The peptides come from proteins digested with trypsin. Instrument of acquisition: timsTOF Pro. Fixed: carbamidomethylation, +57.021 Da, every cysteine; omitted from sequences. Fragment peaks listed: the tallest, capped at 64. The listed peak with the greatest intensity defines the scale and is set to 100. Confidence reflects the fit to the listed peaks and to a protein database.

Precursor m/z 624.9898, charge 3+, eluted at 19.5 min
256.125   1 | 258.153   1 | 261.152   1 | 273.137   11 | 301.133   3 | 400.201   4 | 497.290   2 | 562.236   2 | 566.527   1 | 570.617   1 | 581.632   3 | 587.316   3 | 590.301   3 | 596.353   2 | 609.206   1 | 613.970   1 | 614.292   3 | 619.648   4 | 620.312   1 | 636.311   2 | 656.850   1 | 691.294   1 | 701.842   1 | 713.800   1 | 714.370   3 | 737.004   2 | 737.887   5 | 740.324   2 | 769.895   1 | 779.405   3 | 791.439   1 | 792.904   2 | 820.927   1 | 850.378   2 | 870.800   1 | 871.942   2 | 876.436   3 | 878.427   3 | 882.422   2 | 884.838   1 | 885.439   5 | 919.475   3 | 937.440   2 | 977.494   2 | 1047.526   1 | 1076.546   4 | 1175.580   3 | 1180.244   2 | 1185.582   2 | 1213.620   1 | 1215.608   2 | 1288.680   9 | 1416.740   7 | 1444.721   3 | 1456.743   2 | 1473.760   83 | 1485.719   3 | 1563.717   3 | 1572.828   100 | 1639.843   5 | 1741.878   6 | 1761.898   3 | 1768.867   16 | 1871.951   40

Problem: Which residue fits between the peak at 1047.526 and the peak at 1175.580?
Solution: Spacing 128.054 -> glutamine (Q), residue mass 128.059.

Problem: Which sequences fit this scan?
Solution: NWVGQIQQHADVHVNK
Confidence: firm, 99%

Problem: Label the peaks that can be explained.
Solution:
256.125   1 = ? | 258.153   1 = ? | 261.152   1 = y2 | 273.137   11 = a2 | 301.133   3 = b2 | 400.201   4 = b3 | 497.290   2 = y4 | 562.236   2 = ? | 566.527   1 = ? | 570.617   1 = ? | 581.632   3 = ? | 587.316   3 = ? | 590.301   3 = ? | 596.353   2 = y5 | 609.206   1 = ? | 613.970   1 = ? | 614.292   3 = ? | 619.648   4 = ? | 620.312   1 = ? | 636.311   2 = ? | 656.850   1 = ? | 691.294   1 = ? | 701.842   1 = ? | 713.800   1 = ? | 714.370   3 = ? | 737.004   2 = ? | 737.887   5 = ? | 740.324   2 = ? | 769.895   1 = ? | 779.405   3 = ? | 791.439   1 = ? | 792.904   2 = ? | 820.927   1 = ? | 850.378   2 = ? | 870.800   1 = ? | 871.942   2 = ? | 876.436   3 = ? | 878.427   3 = ? | 882.422   2 = ? | 884.838   1 = ? | 885.439   5 = ? | 919.475   3 = y8 | 937.440   2 = b8-NH3 | 977.494   2 = ? | 1047.526   1 = y9 | 1076.546   4 = ? | 1175.580   3 = y10 | 1180.244   2 = ? | 1185.582   2 = ? | 1213.620   1 = ? | 1215.608   2 = ? | 1288.680   9 = y11 | 1416.740   7 = y12 | 1444.721   3 = ? | 1456.743   2 = y13-NH3 | 1473.760   83 = y13 | 1485.719   3 = ? | 1563.717   3 = ? | 1572.828   100 = y14 | 1639.843   5 = ? | 1741.878   6 = y15-NH3 | 1761.898   3 = ? | 1768.867   16 = ? | 1871.951   40 = ?

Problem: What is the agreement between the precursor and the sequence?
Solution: The calculated value is m/z 624.9870, and the resulting error is +4.5 ppm.

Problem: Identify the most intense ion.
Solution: m/z 1572.828: y14, the last 14 residues (VGQIQQHADVHVNK), charge 1+.

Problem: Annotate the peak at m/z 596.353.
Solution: m/z 596.353: y5, the last 5 residues (VHVNK), charge 1+.